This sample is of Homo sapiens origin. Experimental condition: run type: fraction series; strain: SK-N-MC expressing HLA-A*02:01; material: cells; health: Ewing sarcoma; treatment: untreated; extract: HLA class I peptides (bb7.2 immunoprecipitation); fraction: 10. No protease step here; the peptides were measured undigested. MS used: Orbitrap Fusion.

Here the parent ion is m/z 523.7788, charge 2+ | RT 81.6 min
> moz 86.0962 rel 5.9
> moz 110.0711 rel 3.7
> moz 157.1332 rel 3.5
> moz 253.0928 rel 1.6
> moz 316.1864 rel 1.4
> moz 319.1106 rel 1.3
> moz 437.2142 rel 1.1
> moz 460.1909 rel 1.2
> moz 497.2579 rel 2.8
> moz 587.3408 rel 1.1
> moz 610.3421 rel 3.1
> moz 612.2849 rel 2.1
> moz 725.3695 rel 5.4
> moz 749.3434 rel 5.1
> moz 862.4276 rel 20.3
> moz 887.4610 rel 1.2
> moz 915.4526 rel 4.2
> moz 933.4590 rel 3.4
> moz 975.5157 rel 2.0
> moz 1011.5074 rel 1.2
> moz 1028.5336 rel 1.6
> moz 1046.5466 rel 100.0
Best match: ALHDLLTTY - 0.98
Formula: C48H75N11O15
Theoretical neutral mass: 1045.5444 Da
Bond coverage: 5 of 8
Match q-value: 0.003
Neutral mass: 1045.543 Da
Order taken from the database: L6-Y9
Fragment annotation:
86.0962,immonium L/I
110.0711,immonium H
157.1332,a2
316.1864,internal LTT
437.2142,b4
497.2579,y4
610.3421,y5
725.3695,y6
862.4276,y7
975.5157,y8
1046.5466,parent